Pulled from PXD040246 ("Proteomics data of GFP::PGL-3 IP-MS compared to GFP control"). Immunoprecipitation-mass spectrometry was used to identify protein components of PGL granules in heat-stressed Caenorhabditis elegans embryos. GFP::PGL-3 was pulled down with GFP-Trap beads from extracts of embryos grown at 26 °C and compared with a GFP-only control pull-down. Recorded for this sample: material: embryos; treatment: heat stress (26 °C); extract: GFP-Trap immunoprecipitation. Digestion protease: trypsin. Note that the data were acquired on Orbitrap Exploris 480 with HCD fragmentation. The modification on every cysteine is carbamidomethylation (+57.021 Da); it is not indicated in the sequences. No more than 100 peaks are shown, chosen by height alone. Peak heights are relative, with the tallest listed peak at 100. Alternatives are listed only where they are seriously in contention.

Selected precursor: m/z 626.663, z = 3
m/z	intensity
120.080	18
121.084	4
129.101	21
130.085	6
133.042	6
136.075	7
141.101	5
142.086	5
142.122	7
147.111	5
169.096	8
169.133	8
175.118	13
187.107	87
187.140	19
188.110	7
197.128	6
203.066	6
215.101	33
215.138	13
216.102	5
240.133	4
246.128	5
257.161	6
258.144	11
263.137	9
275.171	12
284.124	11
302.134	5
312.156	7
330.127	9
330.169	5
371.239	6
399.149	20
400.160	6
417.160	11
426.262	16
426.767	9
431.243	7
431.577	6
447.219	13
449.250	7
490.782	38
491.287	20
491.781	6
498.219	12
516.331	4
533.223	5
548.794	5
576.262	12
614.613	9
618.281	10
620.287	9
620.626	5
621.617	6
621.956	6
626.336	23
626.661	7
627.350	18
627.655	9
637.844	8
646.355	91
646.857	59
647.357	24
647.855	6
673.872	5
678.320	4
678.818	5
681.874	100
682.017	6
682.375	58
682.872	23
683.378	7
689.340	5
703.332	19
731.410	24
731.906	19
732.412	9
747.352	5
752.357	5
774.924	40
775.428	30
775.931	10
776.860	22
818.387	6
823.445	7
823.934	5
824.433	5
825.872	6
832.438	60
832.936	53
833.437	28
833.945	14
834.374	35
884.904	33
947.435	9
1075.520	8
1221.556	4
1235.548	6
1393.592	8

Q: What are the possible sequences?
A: DVDSVAPVDEGPIGRPVR 0.99

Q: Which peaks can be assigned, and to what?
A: 141.101: internal AP-CO | 169.096: internal AP | 169.133: internal PV-CO | 175.118: y1 | 187.107: a2 | 188.110: a2+i | 197.128: internal PV | 203.066: internal DS | 215.101: b2 | 216.102: b2+i | 240.133: internal SVA-H2O | 257.161: y2-NH3 | 258.144: internal SVA | 284.124: internal EGP | 302.134: a3 | 312.156: internal PVD | 330.127: b3 | 371.239: y3 | 399.149: b4-H2O | 417.160: b4 | 426.262: y8^2 | 426.767: y8^2+i | 490.782: y9^2 | 491.287: y9^2+i | 498.219: b5-H2O | 626.661: precursor^3 | 637.844: y12-NH3^2 | 646.355: y12^2 | 646.857: y12^2+i | 647.357: y12^2+2i | 647.855: y12^2+3i | 681.874: y13^2 | 682.375: y13^2+i | 682.872: y13^2+2i | 683.378: y13^2+3i | 731.410: y14^2 | 731.906: y14^2+i | 732.412: y14^2+2i | 774.924: y15^2 | 775.428: y15^2+i | 775.931: y15^2+2i | 823.934: y16-NH3^2 | 824.433: y16-NH3^2+i | 832.438: y16^2 | 832.936: y16^2+i | 833.437: y16^2+2i | 833.945: y16^2+3i

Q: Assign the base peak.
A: The peak at m/z 681.874 is assigned to y13^2, which represents the last 13 residues (APVDEGPIGRPVR), charge 2+.